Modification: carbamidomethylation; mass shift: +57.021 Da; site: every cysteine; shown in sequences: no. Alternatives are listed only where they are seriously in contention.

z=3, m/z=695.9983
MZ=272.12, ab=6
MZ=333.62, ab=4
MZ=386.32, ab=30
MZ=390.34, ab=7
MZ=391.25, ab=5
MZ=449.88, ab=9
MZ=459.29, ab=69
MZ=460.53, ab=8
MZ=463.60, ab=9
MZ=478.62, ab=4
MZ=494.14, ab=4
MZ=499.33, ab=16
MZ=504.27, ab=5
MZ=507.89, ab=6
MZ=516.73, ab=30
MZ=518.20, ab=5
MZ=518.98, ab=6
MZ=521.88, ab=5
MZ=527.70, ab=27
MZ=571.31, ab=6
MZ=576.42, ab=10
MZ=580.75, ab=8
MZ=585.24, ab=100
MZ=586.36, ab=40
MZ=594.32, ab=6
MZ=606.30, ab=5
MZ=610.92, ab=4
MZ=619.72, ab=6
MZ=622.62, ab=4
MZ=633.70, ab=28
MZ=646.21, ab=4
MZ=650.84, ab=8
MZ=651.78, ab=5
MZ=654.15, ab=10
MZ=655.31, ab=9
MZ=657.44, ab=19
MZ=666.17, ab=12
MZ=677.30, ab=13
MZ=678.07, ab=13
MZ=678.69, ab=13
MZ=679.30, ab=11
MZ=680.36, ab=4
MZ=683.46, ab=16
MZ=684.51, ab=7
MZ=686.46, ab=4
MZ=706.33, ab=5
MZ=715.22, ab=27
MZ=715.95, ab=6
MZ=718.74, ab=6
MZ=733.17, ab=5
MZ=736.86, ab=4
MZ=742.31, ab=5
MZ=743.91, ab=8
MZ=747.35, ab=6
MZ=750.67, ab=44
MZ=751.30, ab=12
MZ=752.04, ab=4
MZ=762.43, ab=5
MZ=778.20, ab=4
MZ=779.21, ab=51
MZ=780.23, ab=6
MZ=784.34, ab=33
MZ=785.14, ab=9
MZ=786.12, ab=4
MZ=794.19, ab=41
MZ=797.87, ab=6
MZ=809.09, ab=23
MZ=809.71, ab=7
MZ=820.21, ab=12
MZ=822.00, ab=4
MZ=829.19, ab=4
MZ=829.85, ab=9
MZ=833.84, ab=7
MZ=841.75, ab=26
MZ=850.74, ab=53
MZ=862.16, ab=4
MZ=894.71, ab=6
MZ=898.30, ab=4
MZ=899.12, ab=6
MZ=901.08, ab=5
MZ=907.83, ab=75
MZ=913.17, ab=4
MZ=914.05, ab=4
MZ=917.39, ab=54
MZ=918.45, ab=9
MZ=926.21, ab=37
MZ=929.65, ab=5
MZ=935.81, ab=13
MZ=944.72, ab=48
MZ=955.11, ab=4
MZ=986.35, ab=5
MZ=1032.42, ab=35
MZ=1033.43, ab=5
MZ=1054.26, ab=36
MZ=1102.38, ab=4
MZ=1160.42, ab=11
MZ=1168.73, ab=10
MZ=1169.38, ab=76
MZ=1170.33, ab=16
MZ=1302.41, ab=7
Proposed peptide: KDM(+15.99)QM(+15.99)IFQDPYASLNPR (very strong)
Monoisotopic mass: 2084.9659 Da | Explained intensity: 66% | Cleavages seen: 12 of 16 | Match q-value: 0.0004 | From protein: Oligopeptide transport system ATP-binding protein (C8U37_10838, A0A2T5IKX5) | Precursor neutral mass: 2084.973 Da
Peak assignments:
272.12,y2
386.32,y3
459.29,y8^2
463.60,b7^2
499.33,y4
516.73,y9^2
527.70,b8^2
576.42,b9-18^2
580.75,y10^2
585.24,b9^2
633.70,b10^2
654.15,y11^2
657.44,y6
666.17,b5
715.22,b11^2
750.67,b12^2
779.21,b6
780.23,b6 iso1
784.34,y13^2
794.19,b13^2
820.21,y7
841.75,b14-18^2
850.74,b14^2
907.83,b15^2
917.39,y8
918.45,y8 iso1
926.21,b7
1032.42,y9
1033.43,y9 iso1
1054.26,b8
1160.42,y10
1169.38,b9
1170.33,b9 iso1

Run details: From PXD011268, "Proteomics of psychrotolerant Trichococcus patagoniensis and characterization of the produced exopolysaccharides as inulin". organism=Trichococcus patagoniensis. Experimental condition: strain: DSM 18806T; material: cells; treatment: growth at 30 °C; extract: French press lysate, in-gel tryptic digest; fraction: gel slice c. Digestion was done with trypsin. The spectra come from LTQ Orbitrap, and fragmentation was by CID. Low-resolution MS/MS; allow 0.5 m/z on fragment masses.